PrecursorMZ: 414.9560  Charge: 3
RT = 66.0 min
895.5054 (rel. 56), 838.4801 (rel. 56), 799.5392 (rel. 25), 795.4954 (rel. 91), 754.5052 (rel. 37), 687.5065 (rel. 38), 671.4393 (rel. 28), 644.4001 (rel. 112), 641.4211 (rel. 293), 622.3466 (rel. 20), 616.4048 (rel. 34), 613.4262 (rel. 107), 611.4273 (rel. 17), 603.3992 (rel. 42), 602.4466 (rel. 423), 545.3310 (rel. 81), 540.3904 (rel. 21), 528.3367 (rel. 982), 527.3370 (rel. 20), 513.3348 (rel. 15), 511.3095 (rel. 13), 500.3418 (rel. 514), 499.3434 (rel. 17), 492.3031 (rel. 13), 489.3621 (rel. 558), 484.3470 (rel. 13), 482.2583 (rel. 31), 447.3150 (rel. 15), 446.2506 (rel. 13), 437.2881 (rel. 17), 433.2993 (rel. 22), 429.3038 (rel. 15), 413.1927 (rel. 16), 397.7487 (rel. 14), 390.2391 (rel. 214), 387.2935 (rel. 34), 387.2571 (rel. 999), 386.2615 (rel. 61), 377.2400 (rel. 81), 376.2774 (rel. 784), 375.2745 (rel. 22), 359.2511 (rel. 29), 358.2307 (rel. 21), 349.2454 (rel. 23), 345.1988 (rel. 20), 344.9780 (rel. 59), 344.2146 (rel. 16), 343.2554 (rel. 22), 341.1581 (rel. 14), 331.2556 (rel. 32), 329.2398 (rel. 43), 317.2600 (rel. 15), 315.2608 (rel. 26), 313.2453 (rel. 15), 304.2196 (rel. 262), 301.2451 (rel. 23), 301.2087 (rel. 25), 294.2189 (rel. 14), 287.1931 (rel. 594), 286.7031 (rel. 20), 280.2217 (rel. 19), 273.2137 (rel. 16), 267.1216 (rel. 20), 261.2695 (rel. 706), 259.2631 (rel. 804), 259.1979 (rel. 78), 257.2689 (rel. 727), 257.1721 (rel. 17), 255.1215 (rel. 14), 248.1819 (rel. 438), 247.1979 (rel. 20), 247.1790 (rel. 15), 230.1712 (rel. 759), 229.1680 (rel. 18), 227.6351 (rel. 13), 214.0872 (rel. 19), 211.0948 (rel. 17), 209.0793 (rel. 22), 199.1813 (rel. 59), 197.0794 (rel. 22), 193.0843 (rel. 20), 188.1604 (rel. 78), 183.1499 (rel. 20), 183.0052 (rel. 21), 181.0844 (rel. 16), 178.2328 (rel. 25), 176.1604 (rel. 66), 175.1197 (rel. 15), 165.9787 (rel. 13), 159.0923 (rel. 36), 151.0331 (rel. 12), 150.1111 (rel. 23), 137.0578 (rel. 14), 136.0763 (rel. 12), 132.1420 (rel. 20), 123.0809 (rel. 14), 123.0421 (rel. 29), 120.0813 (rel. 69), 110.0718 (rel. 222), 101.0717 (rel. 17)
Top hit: [+229.1629]-GQLILIK[+229.1629] [90%]
Formula: C53[13C]8H109N11[15N]2O13
Calculated monoisotopic mass: 1241.8477 Da
Precursor error: -1.2 ppm
Bonds covered: 5 of 6
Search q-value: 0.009
Organism: Bacillus subtilis
Order not shown by the fragments: Q2-L3
Interpreted peaks: 376.2774 -> y1 +K[+229.1629] | 489.3621 -> y2 +I | 602.4466 -> y3 +L | 287.1931 -> b1 +[+229.1629]-G | 528.3367 -> b3 +QL | 641.4211 -> b4 +I | 754.5052 -> b5 +L | 359.2511 -> y1-NH3 | 511.3095 -> b3-NH3 | 259.1979 -> a1 | 387.2571 -> a2 | 500.3418 -> a3 | 613.4262 -> a4 | 101.0717 -> immonium Q | 230.1712 -> intact tag

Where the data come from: Biological source: Bacillus subtilis PY79. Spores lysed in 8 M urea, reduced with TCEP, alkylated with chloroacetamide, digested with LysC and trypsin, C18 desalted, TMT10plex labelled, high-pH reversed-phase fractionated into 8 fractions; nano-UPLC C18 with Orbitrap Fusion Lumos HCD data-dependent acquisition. The proteins underwent trypsin digestion.